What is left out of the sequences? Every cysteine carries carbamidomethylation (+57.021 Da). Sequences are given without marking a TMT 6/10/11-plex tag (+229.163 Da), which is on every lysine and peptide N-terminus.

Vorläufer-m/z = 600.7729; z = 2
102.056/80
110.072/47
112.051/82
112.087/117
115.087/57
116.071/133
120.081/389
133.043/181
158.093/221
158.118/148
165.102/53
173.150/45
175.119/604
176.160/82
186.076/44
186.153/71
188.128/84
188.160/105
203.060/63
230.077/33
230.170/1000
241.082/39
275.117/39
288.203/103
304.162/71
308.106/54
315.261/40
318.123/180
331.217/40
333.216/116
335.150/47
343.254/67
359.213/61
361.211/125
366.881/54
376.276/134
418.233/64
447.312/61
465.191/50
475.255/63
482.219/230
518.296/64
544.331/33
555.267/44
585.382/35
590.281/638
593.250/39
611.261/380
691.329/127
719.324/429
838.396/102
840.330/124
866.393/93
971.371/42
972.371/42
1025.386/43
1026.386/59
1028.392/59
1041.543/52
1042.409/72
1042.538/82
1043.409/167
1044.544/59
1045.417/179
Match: MGGDEFCR
Assignment confidence: 0.99
Modified residues: only the fixed ones
Formula: C46[13C]4H78N13[15N]O16S2
Theoretical neutral mass: 1199.5266 Da
Precursor error: +3.9 ppm
Share of listed intensity explained: 67%
From protein: Atlastin-2 (Atl2, Q6PA06)
Species: Mus musculus
Residues the ladder does not order: none
Peak annotations:
175.119	y1
335.150	y2
482.219	y3
611.261	y4
840.330	y7
361.211	b1
418.233	b2
475.255	b3
590.281	b4
719.324	b5
866.393	b6
158.093	y1-NH3
318.123	y2-NH3
465.191	y3-NH3
593.250	y4-H2O
333.216	a1
691.329	a5
838.396	a6
230.077	GGD internal
308.106	FC internal
102.056	E immonium
112.087	R-NH3 immonium
120.081	F immonium
133.043	C(cam) immonium
230.170	whole tag

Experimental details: The sample derives from Mus musculus. Conditions of this sample: strain: C57BL/6 background; material: tibialis anterior muscle; health: mixed: healthy and Duchenne muscular dystrophy models; time: 16 weeks of age; multiplexed genotypes: wild type, mdx, mdx52 (3 mice each); fraction: IEF fraction 34. For digestion, trypsin was used. Peptides were fragmented with HCD and the spectra were recorded on Q Exactive.